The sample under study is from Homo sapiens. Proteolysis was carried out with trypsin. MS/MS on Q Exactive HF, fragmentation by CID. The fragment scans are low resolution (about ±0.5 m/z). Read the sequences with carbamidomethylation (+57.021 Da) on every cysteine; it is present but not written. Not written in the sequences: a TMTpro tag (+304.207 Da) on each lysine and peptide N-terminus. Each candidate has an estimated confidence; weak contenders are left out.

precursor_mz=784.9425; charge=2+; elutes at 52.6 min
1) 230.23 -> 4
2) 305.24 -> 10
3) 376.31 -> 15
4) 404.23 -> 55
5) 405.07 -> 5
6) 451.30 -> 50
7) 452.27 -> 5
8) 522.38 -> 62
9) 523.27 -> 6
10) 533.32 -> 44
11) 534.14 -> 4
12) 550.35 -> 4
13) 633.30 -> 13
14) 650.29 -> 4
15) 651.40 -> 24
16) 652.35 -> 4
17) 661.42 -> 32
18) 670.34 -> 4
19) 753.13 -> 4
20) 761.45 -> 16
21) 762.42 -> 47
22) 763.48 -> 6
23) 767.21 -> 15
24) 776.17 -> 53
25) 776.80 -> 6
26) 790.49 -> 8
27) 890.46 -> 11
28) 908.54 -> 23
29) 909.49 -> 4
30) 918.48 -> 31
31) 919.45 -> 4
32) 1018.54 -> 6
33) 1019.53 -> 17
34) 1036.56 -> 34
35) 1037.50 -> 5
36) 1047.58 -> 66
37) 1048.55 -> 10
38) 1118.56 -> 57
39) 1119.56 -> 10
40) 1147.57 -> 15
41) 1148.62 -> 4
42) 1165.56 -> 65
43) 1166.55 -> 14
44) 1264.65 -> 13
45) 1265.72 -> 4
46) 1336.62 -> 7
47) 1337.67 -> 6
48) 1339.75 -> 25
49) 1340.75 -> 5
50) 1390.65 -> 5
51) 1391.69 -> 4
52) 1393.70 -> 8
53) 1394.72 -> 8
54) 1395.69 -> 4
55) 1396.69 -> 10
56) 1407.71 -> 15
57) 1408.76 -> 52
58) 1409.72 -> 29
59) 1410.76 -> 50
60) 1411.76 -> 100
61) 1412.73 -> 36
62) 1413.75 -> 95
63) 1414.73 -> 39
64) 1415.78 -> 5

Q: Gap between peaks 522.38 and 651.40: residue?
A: The peaks are 129.02 apart, matching glutamate (E) with residue mass 129.04.

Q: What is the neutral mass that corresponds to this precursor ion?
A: From (m/z − 1.00728) × 2 we get 1567.870 Da.

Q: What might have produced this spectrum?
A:
- VEQEQEAK [0.99]

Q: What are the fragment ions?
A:
376.31: a1
404.23: b1
405.07: b1 13C
451.30: y1
452.27: y1 13C
522.38: y2
523.27: y2 13C
533.32: b2
534.14: b2 13C
633.30: a3 or y3-H2O
651.40: y3
652.35: y3 13C
661.42: b3
761.45: y4-H2O
762.42: y4-NH3 or a4
776.17: p-H2O++
790.49: b4
890.46: y5-H2O or a5
908.54: y5
909.49: y5 13C
918.48: b5
919.45: b5 13C
1018.54: y6-H2O
1019.53: y6-NH3 or a6
1036.56: y6
1037.50: y6 13C
1047.58: b6
1048.55: b6 13C
1118.56: b7
1119.56: b7 13C
1147.57: y7-H2O
1165.56: y7
1166.55: y7 13C

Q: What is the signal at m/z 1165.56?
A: The ion y7 gives the peak at m/z 1165.56; it corresponds to the last 7 residues (EQEQEAK), charge 1+.

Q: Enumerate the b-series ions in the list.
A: b1, b2, b3, b4, b5, b6 and b7.